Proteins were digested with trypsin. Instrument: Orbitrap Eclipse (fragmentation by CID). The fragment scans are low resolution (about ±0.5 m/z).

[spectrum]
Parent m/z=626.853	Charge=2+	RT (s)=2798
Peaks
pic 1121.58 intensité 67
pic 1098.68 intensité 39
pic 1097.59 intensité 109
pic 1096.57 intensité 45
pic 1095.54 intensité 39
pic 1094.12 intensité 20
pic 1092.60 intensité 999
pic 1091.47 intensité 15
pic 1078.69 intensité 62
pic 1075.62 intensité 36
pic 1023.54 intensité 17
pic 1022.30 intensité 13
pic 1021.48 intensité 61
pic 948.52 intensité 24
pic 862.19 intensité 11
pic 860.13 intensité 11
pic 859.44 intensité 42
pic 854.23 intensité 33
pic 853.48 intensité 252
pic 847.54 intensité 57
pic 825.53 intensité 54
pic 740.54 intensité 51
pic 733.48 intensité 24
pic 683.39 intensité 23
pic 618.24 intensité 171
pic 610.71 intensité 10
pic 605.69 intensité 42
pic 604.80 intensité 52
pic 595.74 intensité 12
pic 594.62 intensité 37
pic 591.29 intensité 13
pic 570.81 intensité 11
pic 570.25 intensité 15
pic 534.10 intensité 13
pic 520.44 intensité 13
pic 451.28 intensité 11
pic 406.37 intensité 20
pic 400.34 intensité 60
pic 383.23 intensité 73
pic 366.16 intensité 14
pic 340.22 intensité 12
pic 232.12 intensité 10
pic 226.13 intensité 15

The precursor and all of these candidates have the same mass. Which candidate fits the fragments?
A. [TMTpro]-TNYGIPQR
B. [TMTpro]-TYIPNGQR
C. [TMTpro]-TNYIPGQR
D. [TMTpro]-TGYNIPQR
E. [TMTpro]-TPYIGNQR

[TMTpro]-TNYGIPQR, labeled A. In terms of matched b and y ions, the counts are 10 for A, 4 for B, 7 for C, 6 for D and 3 for E.

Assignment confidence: high
Identified fragments:
383.23 y3-17
400.34 y3
406.37 b1
520.44 b2
618.24 precursor-18^2
683.39 b3
733.48 y6
740.54 b4
825.53 a5
847.54 y7
853.48 b5
1078.69 b7